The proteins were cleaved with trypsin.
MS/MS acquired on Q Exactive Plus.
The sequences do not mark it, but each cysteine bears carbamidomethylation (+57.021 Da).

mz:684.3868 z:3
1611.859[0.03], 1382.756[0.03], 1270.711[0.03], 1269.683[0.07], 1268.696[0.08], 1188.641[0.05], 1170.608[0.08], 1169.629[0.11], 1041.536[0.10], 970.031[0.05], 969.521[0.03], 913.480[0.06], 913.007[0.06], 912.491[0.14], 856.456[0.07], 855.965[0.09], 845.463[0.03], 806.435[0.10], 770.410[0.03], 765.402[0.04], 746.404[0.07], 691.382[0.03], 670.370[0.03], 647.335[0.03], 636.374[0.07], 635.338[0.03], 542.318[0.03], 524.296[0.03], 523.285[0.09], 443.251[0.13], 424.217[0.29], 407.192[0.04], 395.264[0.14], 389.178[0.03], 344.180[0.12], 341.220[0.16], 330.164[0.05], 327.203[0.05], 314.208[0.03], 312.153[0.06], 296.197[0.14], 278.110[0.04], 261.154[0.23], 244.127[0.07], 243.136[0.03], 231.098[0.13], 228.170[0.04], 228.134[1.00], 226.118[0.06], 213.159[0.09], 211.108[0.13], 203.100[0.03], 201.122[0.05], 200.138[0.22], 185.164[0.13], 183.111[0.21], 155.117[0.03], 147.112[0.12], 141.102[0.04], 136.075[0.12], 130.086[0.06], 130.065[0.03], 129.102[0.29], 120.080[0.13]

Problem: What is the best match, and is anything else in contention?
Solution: INIVTEIVKEFELVYNK
ID confidence: 0.99
Other candidates: none

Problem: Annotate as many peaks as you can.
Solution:
| m/z | ion |
|---|---|
| 228.134 | b2 |
| 129.102 | y1-18 |
| 424.217 | y3 |
| 261.154 | y2 |
| 200.138 | a2 |
| 183.111 | int VT-18 |
| 341.220 | b3 |
| 296.197 | int IVT-18 |
| 912.491 | y7 |
| 120.080 | immonium F |
| 211.108 | b2-17 |
| 443.251 | int IVTE |
| 231.098 | int TE |
| 185.164 | int IV-28 |
| 136.075 | immonium Y |
| 147.112 | y1 |
| 344.180 | int TEI |
| 1169.629 | y9 |
| 806.435 | y13^2 |
| 1041.536 | y8 |
| 213.159 | int IV |
| 855.965 | y14^2 |
| 523.285 | y4 |
| 1268.696 | y10 |
| 636.374 | y5 |
| 244.127 | y2-17 |
| 312.153 | int VTE-18 |
| 130.086 | y1-17 |
| 330.164 | int VTE |
| 327.203 | int NIV |
| 970.031 | y16^2+i |
| 201.122 | int VT |
| 765.402 | y6 |
| 407.192 | y3-17 |
| 228.170 | int VK |
| 278.110 | int YN |
| 969.521 | y16^2 |
| 314.208 | int IVT |
| 1611.859 | y13 |
| 691.382 | y11^2 |
| 670.370 | b6 |
| 203.100 | int TE-28 |